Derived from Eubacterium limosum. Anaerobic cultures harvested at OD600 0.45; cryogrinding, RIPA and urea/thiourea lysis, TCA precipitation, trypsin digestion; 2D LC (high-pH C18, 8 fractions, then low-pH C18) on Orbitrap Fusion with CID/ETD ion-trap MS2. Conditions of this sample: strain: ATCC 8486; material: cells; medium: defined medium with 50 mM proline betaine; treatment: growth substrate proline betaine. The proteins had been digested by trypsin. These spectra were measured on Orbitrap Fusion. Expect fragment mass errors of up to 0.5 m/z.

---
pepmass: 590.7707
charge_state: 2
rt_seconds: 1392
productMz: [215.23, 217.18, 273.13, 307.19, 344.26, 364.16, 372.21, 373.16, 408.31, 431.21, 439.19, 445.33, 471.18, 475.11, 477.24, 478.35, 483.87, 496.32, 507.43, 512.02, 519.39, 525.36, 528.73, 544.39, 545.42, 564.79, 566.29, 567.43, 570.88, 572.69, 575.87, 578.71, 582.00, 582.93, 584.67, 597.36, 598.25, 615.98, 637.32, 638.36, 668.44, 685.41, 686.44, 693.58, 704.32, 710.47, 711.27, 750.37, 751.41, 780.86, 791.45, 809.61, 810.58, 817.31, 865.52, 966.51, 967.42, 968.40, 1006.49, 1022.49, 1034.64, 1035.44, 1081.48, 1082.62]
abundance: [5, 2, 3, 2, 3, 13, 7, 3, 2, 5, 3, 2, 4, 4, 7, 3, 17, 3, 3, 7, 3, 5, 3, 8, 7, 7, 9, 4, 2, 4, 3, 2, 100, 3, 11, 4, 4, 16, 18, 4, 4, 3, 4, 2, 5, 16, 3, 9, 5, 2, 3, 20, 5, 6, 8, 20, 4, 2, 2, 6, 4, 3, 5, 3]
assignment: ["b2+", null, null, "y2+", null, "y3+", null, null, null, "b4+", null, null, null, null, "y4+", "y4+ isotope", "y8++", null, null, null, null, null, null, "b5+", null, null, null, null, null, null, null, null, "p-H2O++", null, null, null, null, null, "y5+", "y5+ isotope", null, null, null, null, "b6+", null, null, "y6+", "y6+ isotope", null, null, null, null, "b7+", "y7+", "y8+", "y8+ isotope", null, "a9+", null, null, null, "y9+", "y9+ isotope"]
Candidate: VDTDLC[+57.0215]IGC[+57.0215]K, 99%
Theoretical neutral mass: 1179.5264 Da
Intensity explained: 55%
Bond coverage: 8 of 9
Measured neutral mass: 1179.527 Da